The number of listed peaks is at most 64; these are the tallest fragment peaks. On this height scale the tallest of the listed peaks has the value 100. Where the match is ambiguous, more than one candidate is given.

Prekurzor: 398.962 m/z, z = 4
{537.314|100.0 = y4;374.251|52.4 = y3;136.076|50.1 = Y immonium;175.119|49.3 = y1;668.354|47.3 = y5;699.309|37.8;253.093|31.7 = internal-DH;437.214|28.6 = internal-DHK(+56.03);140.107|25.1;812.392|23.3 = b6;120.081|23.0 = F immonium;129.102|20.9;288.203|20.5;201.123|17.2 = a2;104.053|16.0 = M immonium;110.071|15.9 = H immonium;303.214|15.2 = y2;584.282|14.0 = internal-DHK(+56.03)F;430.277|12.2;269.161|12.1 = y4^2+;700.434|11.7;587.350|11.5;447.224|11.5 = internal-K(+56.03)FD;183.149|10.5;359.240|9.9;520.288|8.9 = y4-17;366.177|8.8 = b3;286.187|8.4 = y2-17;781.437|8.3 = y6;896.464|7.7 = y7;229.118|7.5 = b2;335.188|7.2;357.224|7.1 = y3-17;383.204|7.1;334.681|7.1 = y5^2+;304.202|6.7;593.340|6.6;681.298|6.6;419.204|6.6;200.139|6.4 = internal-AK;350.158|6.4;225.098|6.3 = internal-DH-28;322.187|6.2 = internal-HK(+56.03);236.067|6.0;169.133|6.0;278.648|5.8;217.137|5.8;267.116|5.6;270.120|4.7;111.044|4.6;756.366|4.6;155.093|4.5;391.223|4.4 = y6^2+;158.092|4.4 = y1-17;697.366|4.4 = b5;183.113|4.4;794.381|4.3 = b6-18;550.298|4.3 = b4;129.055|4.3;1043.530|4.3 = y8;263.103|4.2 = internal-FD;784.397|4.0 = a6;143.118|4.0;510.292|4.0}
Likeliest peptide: LDHK(+56.03)FDLMYAKR
Est. probability: 90%
Modified residues: propionylation on K4
Formula: C73H113N19O19S
Monoisotopic mass: 1591.8181 Da
Explained intensity: 70%
Observed mass: 1591.819 Da
Order taken from the database: L1-D2

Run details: Species listed for the study: Escherichia coli and Homo sapiens. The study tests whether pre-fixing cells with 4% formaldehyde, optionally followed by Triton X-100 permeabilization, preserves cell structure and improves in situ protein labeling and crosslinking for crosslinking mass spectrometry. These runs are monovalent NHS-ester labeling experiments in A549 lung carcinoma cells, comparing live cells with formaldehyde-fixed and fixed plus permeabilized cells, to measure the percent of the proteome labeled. Recorded for this sample: strain: A549; material: cells; treatment: no fixation; dose: 1 mM labeling reagent; time: 30 min labeling; medium: Ham's F-12K with 10% FBS. Enzyme: trypsin. Which instrument and fragmentation? Orbitrap Eclipse and HCD.